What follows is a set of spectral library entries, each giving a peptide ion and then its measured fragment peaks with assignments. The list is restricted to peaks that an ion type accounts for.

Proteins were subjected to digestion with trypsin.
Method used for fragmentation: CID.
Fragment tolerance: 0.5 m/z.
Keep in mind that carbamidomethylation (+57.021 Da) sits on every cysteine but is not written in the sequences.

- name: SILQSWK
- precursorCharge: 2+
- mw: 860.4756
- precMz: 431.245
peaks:
173.13(245) "a2"
201.05(189) "b2"
296.25(52) "b3-H2O"
548.29(188) "y4"
661.36(999) "y5"
Probability correct: 0.95

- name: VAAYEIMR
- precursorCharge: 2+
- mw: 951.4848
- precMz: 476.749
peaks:
143.11(45) "a2"
171.06(145) "b2"
175.15(33) "y1"
242.16(95) "b3"
289.20(58) "y2-NH3"
306.22(55) "y2"
387.18(14) "b4-H2O"
391.83(80) "y6++"
516.16(28) "b5-H2O"
534.23(46) "b5"
548.26(381) "y4"
549.29(54) "y4 isotope"
647.38(50) "b6"
648.36(19) "b6 isotope"
711.36(364) "y5"
712.39(49) "y5 isotope"
778.41(38) "b7"
782.37(999) "y6"
783.37(210) "y6 isotope"
853.44(151) "y7"
854.45(37) "y7 isotope"
Probability correct: 0.99

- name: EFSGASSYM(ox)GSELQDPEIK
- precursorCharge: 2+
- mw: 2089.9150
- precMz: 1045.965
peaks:
403.25(56) "b4-H2O"
474.19(138) "b5-H2O"
486.29(999) "y4"
487.24(155) "y4 isotope"
561.35(132) "b6-H2O"
601.30(438) "y5"
602.29(61) "y5 isotope"
729.36(264) "y6"
757.20(75) "y13++"
800.47(79) "y14++"
811.50(78) "b8-H2O"
842.41(420) "y7"
843.53(87) "y7 isotope"
864.42(198) "y16++"
907.88(193) "y17++"
953.48(99) "y8-H2O"
958.39(214) "b9-H2O"
971.52(125) "y8"
1058.52(119) "y9"
1097.54(83) "y10-H2O"
1102.51(75) "b11-H2O"
1115.58(890) "y10"
1116.57(334) "y10 isotope"
1231.40(64) "b12-H2O"
1249.42(85) "b12"
1262.61(537) "y11"
1263.64(261) "y11 isotope"
1344.64(130) "b13-H2O"
1425.68(358) "y12"
1426.74(199) "y12 isotope"
1472.72(126) "b14-H2O"
1490.69(247) "b14"
1491.61(80) "b14 isotope"
1512.69(298) "y13"
1513.79(230) "y13 isotope"
1587.74(82) "b15-H2O"
1599.77(340) "y14"
1600.77(218) "y14 isotope"
1605.65(423) "b15"
1606.70(244) "b15 isotope"
Probability correct: 0.99

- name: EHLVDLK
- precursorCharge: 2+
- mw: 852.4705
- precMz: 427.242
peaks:
129.14(58) "y1-H2O"
147.09(57) "y1"
242.21(91) "y2-H2O"
249.14(812) "b2-H2O"
260.24(922) "y2"
267.15(179) "b2"
461.26(111) "b4-H2O"
474.30(234) "y4"
479.15(43) "b4"
576.26(999) "b5-H2O"
577.27(89) "b5-H2O isotope"
587.38(408) "y5"
588.35(114) "y5 isotope"
594.26(590) "b5"
595.33(28) "b5 isotope"
689.34(28) "b6-H2O"
Probability correct: 0.98

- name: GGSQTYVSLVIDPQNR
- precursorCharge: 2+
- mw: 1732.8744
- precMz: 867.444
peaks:
497.33(43) "y4-NH3"
514.29(999) "y4"
515.27(88) "y4 isotope"
576.30(57) "b6-H2O"
594.21(39) "b6"
629.33(440) "y5"
630.28(76) "y5 isotope"
675.31(144) "b7-H2O"
693.39(72) "b7"
742.44(438) "y6"
743.34(60) "y6 isotope"
875.54(99) "b9-H2O"
893.40(77) "b9"
954.63(149) "y8"
955.62(37) "y8 isotope"
974.47(216) "b10-H2O"
992.47(251) "b10"
993.59(76) "b10 isotope"
1041.63(458) "y9"
1042.63(78) "y9 isotope"
1087.65(134) "b11-H2O"
1105.54(239) "b11"
1106.64(115) "b11 isotope"
1140.65(215) "y10"
1141.74(53) "y10 isotope"
1220.56(178) "b12"
1221.64(66) "b12 isotope"
1303.66(47) "y11"
Probability correct: 0.99